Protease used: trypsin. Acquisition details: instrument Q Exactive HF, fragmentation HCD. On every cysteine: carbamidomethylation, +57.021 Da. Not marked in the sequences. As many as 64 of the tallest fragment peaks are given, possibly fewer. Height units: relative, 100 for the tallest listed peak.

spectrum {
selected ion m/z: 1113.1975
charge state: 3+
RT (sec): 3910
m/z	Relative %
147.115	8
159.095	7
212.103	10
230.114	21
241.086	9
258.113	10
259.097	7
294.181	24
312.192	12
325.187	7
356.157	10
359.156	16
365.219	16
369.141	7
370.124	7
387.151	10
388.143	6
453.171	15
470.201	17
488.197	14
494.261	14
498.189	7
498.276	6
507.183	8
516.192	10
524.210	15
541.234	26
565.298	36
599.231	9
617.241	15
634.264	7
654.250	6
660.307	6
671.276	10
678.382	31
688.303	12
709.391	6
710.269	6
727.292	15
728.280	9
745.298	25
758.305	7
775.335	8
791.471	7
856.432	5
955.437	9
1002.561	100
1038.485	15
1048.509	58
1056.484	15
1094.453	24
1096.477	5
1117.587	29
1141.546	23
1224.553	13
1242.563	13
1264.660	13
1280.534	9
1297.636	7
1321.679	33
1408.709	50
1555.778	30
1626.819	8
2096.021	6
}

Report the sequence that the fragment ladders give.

The precursor at m/z 1113.1975 with charge 3+ has a neutral mass of 3336.571 Da.

The y series is read from the C-terminus and starts from water plus a proton (19.018):
y1 147.115: +128.097 = K
y2 294.181: +147.066 = F
y3 365.219: +71.038 = A
y4 494.261: +129.042 = E
y5 565.298: +71.037 = A
y6 678.382: +113.084 = L/I
y7 791.471: +113.089 = L/I
y9 1002.561: +211.090 = a gap that fits N + P (order open)
y10 1117.587: +115.026 = D
y11 1264.660: +147.073 = F
y12 1321.679: +57.019 = G
y13 1408.709: +87.030 = S
y14 1555.778: +147.069 = F
y15 1626.819: +71.041 = A
y ion 2096.021: +469.202 = residues not identified by this step
Gap from the last y ion to MH+: 1241.56 = residues not identified by this step

For the b series, read from the N-terminus and start from a proton (1.007):
b2 230.114: +229.107 = a gap that fits Q + T (order open)
b3 359.156: +129.042 = E
b4 488.197: +129.041 = E
b5 617.241: +129.044 = E
b6 745.298: +128.057 = Q
b8 955.437: +210.139 = a gap that fits L/I + P (order open)
b9 1056.484: +101.047 = T
b10 1242.563: +186.079 = W

What the steps support is [gap 229.107]EEEQ[gap 210.139]TW[gap 469.202]AFSGFD[gap 211.090]LLAEAFK; they leave the rest open. I and L are not distinguished.

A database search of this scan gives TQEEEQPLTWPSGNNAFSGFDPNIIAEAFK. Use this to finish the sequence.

TQ accounts for the 229.107 gap (calc. 229.106).
PL accounts for the 210.139 gap (calc. 210.137).
PSGNN accounts for the 469.202 gap (calc. 469.192).
PN accounts for the 211.090 gap (calc. 211.096).
Peptide mass: 3336.558 Da (calculated).

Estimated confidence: 99%
Peak assignments: 147.12 [y1], 212.10 [b2-H2O], 230.11 [b2], 294.18 [y2], 312.19 [int. PLT], 325.19 [int. PNI], 356.16 [int. PSGN], 359.16 [b3], 365.22 [y3], 369.14 [int. QEE-H2O], 387.15 [int. QEE], 470.20 [int. PSGNN], 488.20 [b4], 494.26 [y4], 516.19 [int. QEEE], 541.23 [int. PSGNNA], 565.30 [y5], 599.23 [b5-H2O], 617.24 [b5], 678.38 [y6], 727.29 [b6-H2O], 728.28 [b6-NH3], 745.30 [b6], 791.47 [y7], 955.44 [b8], 1002.56 [y9], 1048.51 [y20²⁺], 1056.48 [b9], 1117.59 [y10], 1141.55 [y21²⁺], 1224.55 [b10-H2O], 1242.56 [b10], 1264.66 [y11], 1321.68 [y12], 1408.71 [y13], 1555.78 [y14], 1626.82 [y15], 2096.02 [y20]